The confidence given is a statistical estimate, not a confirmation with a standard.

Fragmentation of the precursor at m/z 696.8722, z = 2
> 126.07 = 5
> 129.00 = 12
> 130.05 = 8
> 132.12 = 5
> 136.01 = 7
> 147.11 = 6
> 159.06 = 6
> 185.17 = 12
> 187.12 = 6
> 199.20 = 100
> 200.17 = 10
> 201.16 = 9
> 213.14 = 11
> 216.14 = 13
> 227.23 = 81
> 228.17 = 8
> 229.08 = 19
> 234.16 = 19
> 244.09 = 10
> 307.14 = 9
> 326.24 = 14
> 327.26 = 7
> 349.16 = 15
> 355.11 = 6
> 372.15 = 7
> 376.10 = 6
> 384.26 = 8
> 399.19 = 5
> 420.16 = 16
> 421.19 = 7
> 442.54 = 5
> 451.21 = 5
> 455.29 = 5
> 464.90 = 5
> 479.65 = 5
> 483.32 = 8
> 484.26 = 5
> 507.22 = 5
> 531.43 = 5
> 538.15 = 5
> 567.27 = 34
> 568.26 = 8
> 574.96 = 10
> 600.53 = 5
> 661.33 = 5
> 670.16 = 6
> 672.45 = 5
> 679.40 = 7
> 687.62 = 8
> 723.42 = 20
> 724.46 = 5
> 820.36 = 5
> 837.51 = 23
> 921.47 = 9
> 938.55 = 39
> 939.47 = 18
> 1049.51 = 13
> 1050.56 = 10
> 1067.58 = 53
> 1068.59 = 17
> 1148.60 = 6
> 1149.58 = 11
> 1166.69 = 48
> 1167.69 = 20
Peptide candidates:
1. LLVETNGVFADSK (very strong, 99%)
Mods: none
Theoretical neutral mass: 1391.7296 Da
Precursor mass error: +0.1 ppm
Intensity explained: 69%
Bond coverage: 10 of 12
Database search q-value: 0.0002
Source protein: Xylose isomerase domain protein TIM barrel (Ccel_0500, B8I6J0)
Location: 139-151
Observed mass: 1391.730 Da
Order not shown by the fragments: G7-V8
Ion assignments: y1 at 147.11, a2 at 199.20, y2-H2O at 216.14, b2 at 227.23, y2 at 234.16, b3 at 326.24, y3 at 349.16, y4 at 420.16, b4 at 455.29, y5 at 567.27, y5 isotope at 568.26, y11-H2O++ at 574.96, y7 at 723.42, y7 isotope at 724.46, y8-NH3 at 820.36, y8 at 837.51, y9-NH3 at 921.47, y9 at 938.55, y9 isotope at 939.47, y10-H2O at 1049.51, y10 at 1067.58, y10 isotope at 1068.59, y11-H2O at 1148.60, y11-NH3 at 1149.58, y11 at 1166.69, y11 isotope at 1167.69

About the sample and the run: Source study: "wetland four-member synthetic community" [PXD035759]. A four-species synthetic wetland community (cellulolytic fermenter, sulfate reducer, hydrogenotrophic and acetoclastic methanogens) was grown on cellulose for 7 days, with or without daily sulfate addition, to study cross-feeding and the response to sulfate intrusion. The sample: organism: Ruminiclostridium cellulolyticum + Desulfovibrio vulgaris + Methanospirillum hungatei + Methanosaeta concilii; strain: H10 + Hildenborough + JF-1 + GP6; material: cells (quad-culture cell pellet); medium: modified VM medium with 10 g/L cellulose. The peptides come from proteins digested with trypsin. Spectra were acquired by HCD fragmentation; the instrument was LTQ Orbitrap Elite. MS2 resolution: low (0.5 m/z tolerance).